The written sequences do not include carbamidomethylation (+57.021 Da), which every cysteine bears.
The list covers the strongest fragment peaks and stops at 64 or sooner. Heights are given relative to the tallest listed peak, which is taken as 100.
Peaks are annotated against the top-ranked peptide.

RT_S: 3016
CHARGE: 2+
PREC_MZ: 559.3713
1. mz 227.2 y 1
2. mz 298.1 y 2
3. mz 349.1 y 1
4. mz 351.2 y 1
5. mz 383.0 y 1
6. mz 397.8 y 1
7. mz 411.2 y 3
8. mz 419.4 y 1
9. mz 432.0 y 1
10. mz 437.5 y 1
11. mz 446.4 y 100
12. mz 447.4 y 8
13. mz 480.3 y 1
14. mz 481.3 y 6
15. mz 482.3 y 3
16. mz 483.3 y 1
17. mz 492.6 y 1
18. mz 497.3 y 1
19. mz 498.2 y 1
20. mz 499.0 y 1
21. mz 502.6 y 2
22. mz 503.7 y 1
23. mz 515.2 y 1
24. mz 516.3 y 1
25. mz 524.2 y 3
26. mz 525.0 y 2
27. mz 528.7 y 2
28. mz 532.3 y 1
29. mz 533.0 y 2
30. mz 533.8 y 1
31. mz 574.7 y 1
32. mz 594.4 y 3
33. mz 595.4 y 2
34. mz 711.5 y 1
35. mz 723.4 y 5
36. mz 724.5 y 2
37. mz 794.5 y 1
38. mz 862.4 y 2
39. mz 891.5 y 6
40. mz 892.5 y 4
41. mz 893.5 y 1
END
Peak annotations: 481.3 y4 | 594.4 y5 +L | 723.4 y6 +E | 891.5 y8 +PA | 446.4 y8^2+ | 524.2 b5 | 525.0 b5 isotope | 595.4 y5 isotope | 724.5 y6 isotope | 892.5 y8 isotope
Putative peptide: LLPAELPAK[Label:2H(4)]R[Label:13C(6)] 0.99
Formula: C45[13C]6H86[2H]4N14O13
Theoretical neutral mass: 1116.7264 Da
Cleavages seen: 4 of 9
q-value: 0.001
Protein: DNA-dependent protein kinase catalytic subunit (PRKDC, P78527)
Location: 2900-2909
Protein's organism: Homo sapiens
Observed mass: 1116.728 Da

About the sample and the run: Organism: Homo sapiens. Sample conditions: strain: RPE-1; material: cell lysate; extract: GFP nanotrap immunoprecipitation; silac channels: GFP (light), GFP-SNX3 (medium), GFP-SNX12 (heavy). Peptides were generated by digestion with trypsin. Instrument used: LTQ Orbitrap Velos. Fragmentation used: CID. The fragment scans are low resolution (about ±0.5 m/z).